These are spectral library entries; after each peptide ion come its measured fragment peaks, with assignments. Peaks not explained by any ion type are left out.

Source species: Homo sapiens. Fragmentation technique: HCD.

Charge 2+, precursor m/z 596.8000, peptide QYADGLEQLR
136.076 / 25 (imm. Y)
143.118 / 2 (int. GL-CO)
158.092 / 6 (y(1)-NH3)
159.077 / 1 (int. AD-CO)
171.112 / 1 (int. GL)
175.119 / 29 (y(1))
187.071 / 4 (int. AD)
240.097 / 6 (int. EQ-H2O)
242.150 / 3 (int. QL)
244.093 / 18 (int. ADG)
258.109 / 2 (int. EQ)
264.134 / 22 (a(2))
271.177 / 6 (y(2)-NH3)
274.118 / 32 (b(2)-H2O)
275.099 / 10 (b(2)-NH3)
288.202 / 11 (y(2))
292.129 / 7 (b(2))
345.155 / 14 (b(3)-H2O)
346.135 / 8 (b(3)-NH3)
353.181 / 2 (int. LEQ-H2O)
363.166 / 5 (b(3))
371.194 / 2 (int. LEQ)
398.250 / 4 (y(3)-H2O)
399.235 / 6 (y(3)-NH3)
416.261 / 34 (y(3))
460.182 / 22 (b(4)-H2O)
517.201 / 2 (b(5)-H2O)
518.189 / 7 (b(5)-NH3)
527.293 / 9 (y(4)-H2O)
545.304 / 60 (y(4))
587.796 / 30 (precursor-H2O(2+))
630.285 / 2 (b(6)-H2O)
631.277 / 2 (b(6)-NH3)
658.387 / 14 (y(5))
698.382 / 4 (y(6)-NH3)
715.409 / 100 (y(6))
812.423 / 5 (y(7)-H2O)
813.419 / 5 (y(7)-H2O iso1)
830.436 / 36 (y(7))
883.464 / 5 (y(8)-H2O)
887.386 / 3 (b(8)-H2O)
901.475 / 64 (y(8))
1064.537 / 5 (y(9))
Confidence: confident, 99%

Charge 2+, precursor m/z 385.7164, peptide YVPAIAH
110.072 / 18 (imm. H)
136.077 / 89 (imm. Y)
156.078 / 40 (y(1))
209.105 / 6 (y(2)-H2O)
227.115 / 33 (y(2))
235.146 / 100 (a(2))
254.649 / 70 (y(5)(2+))
263.141 / 5 (b(2))
282.183 / 24 (int. PAI)
340.200 / 17 (y(3))
411.239 / 23 (y(4))
508.294 / 48 (y(5))
Confidence: probable, 95%

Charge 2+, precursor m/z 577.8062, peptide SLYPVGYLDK
129.102 / 20 (y(1)-H2O)
130.086 / 7 (y(1)-NH3)
136.075 / 90 (imm. Y)
147.113 / 11 (y(1))
169.133 / 13 (int. PV-CO)
173.128 / 63 (a(2))
197.128 / 7 (int. PV)
201.123 / 45 (b(2))
229.117 / 2 (int. LD)
233.128 / 3 (int. YP-CO)
244.128 / 1 (y(2)-H2O)
254.149 / 3 (int. PVG)
261.122 / 3 (int. YP)
262.140 / 7 (y(2))
364.186 / 2 (b(3))
375.222 / 8 (y(3))
396.218 / 30 (y(7)(2+))
417.211 / 12 (int. YPVG)
477.747 / 11 (y(8)(2+))
530.293 / 7 (int. PVGYL)
538.283 / 6 (y(4))
595.307 / 24 (y(5))
645.326 / 10 (int. PVGYLD)
694.373 / 13 (y(6))
773.410 / 3 (y(7)-H2O)
791.428 / 100 (y(7))
954.493 / 26 (y(8))
Confidence: confident, 99%

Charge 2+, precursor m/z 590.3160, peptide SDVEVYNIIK
84.081 / 6 (imm. K-NH3)
86.097 / 58 (imm. L/I)
87.056 / 8 (imm. N)
88.040 / 6 (imm. D)
102.055 / 12 (imm. E)
129.102 / 22 (y(1)-H2O)
130.086 / 17 (y(1)-NH3)
136.075 / 23 (imm. Y)
147.113 / 45 (y(1))
175.071 / 39 (a(2))
187.108 / 23 (int. DV-CO)
201.124 / 42 (int. VE-CO)
203.066 / 100 (b(2))
215.102 / 15 (int. DV)
228.135 / 5 (int. NI)
229.118 / 65 (int. VE)
260.196 / 33 (y(2))
274.139 / 14 (a(3))
278.114 / 30 (int. YN)
284.124 / 7 (b(3)-H2O)
302.135 / 45 (b(3))
328.185 / 4 (int. VEV)
344.145 / 5 (int. DVE)
373.280 / 14 (y(3))
391.198 / 23 (int. YNI)
403.182 / 5 (a(4))
413.166 / 6 (b(4)-H2O)
431.175 / 26 (b(4))
487.323 / 24 (y(4))
490.266 / 7 (int. VYNI)
506.225 / 17 (int. EVYN)
633.354 / 4 (y(5)-NH3)
650.386 / 79 (y(5))
749.455 / 92 (y(6))
860.486 / 16 (y(7)-H2O)
878.497 / 91 (y(7))
977.572 / 30 (y(8))
Confidence: confident, 99%